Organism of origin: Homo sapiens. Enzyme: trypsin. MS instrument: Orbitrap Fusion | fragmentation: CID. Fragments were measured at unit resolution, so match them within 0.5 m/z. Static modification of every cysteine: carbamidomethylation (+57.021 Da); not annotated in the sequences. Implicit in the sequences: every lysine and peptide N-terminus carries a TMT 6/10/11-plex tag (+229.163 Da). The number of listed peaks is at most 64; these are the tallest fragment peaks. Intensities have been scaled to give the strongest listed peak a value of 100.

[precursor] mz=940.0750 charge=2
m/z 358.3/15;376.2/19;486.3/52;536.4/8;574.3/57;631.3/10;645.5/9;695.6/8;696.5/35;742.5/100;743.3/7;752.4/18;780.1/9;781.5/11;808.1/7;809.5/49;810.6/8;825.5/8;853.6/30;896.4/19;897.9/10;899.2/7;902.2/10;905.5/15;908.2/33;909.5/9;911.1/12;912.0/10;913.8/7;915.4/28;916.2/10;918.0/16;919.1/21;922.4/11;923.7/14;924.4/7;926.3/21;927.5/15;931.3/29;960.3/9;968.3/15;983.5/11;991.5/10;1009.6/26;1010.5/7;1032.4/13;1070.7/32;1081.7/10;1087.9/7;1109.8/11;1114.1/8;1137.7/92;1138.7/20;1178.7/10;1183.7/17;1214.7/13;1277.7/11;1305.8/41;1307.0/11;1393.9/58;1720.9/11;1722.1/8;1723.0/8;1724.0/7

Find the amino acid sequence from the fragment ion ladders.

At charge 2+, a precursor m/z of 940.0750 gives a neutral mass of 1878.135 Da.

For the y series, read from the C-terminus and start from water plus a proton (19.018):
y1 376.2: +357.2 = K(+229.16)
y3 574.3: +198.1 = a gap that fits P + T, or V + V (order open)
y4 645.5: +71.2 = A
y5 742.5: +97.0 = P
y7 983.5: +241.0 = a gap that fits L/I + Q (order open)
y8 1070.7: +87.2 = S
y9 1183.7: +113.0 = L/I
y11 1393.9: +210.2 = a gap that fits L/I + P (order open)
Gap from the last y ion to MH+: 485.2 = perhaps Q + Q, after taking off the terminal +229.16

The b series is read from the N-terminus and starts from a proton (1.007):
b1 358.3: +357.3 = Q with the terminal +229.16
b2 486.3: +128.0 = Q
b4 696.5: +210.2 = a gap that fits L/I + P (order open)
b5 809.5: +113.0 = L/I
b7 1009.6: +200.1 = a gap that fits A + E, or L/I + S, or T + V (order open)
b8 1137.7: +128.1 = Q
b10 1305.8: +168.1 = a gap that fits A + P (order open)
MH+ less water exceeds the last b ion by 555.3, corresponding to an unread stretch

Joining the ladders at b 1009.6 and y 983.5: 112.9 = L/I

Combined: QQ[210.2]LSLQPA[198.1]K. These steps give only the mass of each gap. Each L may be isoleucine.

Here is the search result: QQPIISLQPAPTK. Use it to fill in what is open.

PI accounts for the 210.2 gap (calc. 210.137).
PT accounts for the 198.1 gap (calc. 198.100).
Calculated mass 1878.134 Da; observed 1878.135 Da.

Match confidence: 99%
Labelled peaks: 742.5 = y5, 1137.7 = b8, 1393.9 = y11, 574.3 = y3, 486.3 = b2, 809.5 = b5, 1305.8 = b10, 696.5 = b4, 1070.7 = y8, 931.3 = prec-H2O^2, 1009.6 = b7, 1138.7 = b8 13C, 376.2 = y1, 1183.7 = y9, 358.3 = b1, 983.5 = y7, 781.5 = a5, 1307.0 = b10 13C, 991.5 = b7-H2O, 645.5 = y4, 810.6 = b5 13C, 1010.5 = b7 13C